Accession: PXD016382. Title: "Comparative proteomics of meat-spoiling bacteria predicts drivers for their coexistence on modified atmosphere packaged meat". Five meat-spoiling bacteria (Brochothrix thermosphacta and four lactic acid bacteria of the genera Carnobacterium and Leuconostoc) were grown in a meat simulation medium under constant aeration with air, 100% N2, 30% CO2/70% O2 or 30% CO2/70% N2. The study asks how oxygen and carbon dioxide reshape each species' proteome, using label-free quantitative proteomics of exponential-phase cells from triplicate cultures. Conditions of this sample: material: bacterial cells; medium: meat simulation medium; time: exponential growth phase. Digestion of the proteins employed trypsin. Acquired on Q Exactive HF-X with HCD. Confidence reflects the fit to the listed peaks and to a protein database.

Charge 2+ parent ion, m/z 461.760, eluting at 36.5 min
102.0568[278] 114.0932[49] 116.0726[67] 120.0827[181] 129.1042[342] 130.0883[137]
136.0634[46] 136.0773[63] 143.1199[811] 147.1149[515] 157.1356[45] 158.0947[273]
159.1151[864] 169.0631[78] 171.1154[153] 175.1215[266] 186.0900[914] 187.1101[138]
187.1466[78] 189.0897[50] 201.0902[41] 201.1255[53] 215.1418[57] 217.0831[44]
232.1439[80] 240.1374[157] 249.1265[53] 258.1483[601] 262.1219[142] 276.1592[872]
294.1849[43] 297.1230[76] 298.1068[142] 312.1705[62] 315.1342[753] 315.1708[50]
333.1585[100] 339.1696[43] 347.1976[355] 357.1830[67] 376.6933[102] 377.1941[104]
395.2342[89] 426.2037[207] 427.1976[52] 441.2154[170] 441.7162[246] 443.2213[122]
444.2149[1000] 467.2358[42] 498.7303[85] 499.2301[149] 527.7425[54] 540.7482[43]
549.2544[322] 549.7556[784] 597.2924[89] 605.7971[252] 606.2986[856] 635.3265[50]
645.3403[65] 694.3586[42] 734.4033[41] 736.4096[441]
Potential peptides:
- SVGANVTFK (firm)
Molecular formula: C41H67N11O13
Bonds covered: 5 of 8
Source protein: Leucine--tRNA ligase (leuS, A0AAW9K734)
Location: 225-233
Organism: Carnobacterium maltaromaticum
Interpreted peaks: 120.0827: immonium F, 129.1042: y(1)-H2O+, 130.0883: y(1)-NH3+, 147.1149: y(1)+, 159.1151: a(2)+, 187.1101: b(2)+, 294.1849: y(2)+, 315.1708: b(4)+, 395.2342: y(3)+, 736.4096: y(7)+